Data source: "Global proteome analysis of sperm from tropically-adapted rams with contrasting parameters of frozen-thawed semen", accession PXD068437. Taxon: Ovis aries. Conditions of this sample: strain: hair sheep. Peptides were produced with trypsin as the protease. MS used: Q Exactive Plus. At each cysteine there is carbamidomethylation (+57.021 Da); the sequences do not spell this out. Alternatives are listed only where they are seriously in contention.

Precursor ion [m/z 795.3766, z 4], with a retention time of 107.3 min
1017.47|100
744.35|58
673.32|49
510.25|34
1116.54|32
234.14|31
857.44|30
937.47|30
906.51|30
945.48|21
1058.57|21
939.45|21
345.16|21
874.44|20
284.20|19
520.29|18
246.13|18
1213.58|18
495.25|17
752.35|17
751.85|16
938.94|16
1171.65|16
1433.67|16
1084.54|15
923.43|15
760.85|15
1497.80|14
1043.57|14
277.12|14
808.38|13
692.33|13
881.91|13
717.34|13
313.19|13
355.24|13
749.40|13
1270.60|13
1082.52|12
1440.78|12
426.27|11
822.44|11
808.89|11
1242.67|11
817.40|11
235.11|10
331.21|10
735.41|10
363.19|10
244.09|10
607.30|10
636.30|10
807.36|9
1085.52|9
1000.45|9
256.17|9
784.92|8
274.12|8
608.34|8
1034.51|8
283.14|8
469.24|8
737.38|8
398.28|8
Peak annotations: {"y2 +SK": 234.14, "y3 +E": 363.19, "y4 +F": 510.25, "y5 +Y": 673.32, "y6 +A": 744.35, "y7 +L": 857.44, "y8 +C": 1017.47, "y9 +V": 1116.54, "b7": 735.41, "b8 +S": 822.44, "b9 +D": 937.47, "b9^2+": 469.24, "b10 +F": 1084.54, "b11 +E": 1213.58, "b11^2+": 607.30, "b12 +G": 1270.60, "b13 +Y": 1433.67, "b13^2+": 717.34, "b14^2+ +S": 760.85, "b15^2+ +L": 817.40, "b16^2+ +E": 881.91, "b17^2+ +N": 938.94, "b24^3+": 939.45, "y8-NH3": 1000.45, "b14-H2O^2+": 751.85, "AY internal": 235.11, "EN internal": 244.09, "CL-CO internal": 246.13, "CL internal": 274.12, "FE internal": 277.12, "CLA internal": 345.16, "b14-H2O^2+ 13C": 752.35}
Putative peptide: KLHEGGLSDFEGYSLENWVCLAYFESK
Match confidence: near certain
Modified residues: only the fixed ones
Precursor error: +0.6 ppm
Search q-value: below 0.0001